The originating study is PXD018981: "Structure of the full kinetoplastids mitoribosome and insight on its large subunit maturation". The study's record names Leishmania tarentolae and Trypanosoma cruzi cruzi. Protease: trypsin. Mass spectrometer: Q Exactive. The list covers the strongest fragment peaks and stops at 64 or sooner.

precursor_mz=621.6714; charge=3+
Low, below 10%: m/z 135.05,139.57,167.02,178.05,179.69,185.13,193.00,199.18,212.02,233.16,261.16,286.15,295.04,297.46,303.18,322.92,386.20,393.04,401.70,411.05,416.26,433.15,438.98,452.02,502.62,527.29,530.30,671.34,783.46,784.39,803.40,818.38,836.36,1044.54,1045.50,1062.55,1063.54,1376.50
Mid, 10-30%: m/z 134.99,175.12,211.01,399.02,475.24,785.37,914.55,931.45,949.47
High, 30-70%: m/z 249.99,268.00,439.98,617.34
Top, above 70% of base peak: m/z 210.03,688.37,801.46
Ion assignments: y1 175.12 | internal-IA 185.13 | internal-LF-CO 233.16 | internal-LF 261.16 | y2-NH3 286.15 | y2 303.18 | b3 386.20 | b7(2+) 401.70 | y3 416.26 | b8(2+) 475.24 | y4 530.30 | y5 617.34 | y6-NH3 671.34 | y6 688.37 | y7-H2O 783.46 | b7-H2O 784.39 | b7-NH3 785.37 | y7 801.46 | y8 914.55 | b8-H2O 931.45 | b8 949.47 | b9-H2O 1044.54 | b9-NH3 1045.50 | b9 1062.55
Proposed peptides:
1. QKESSELFIIASNLQR - almost certain, 99%
Monoisotopic mass: 1861.9898 Da; Error: +1.4 ppm; Bonds covered: 10 of 15; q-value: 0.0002; Protein match: Rhodanese domain-containing protein (C3747_82g66, A0A2V2WKM3); Taxon: Trypanosoma cruzi; Measured neutral mass: 1861.992 Da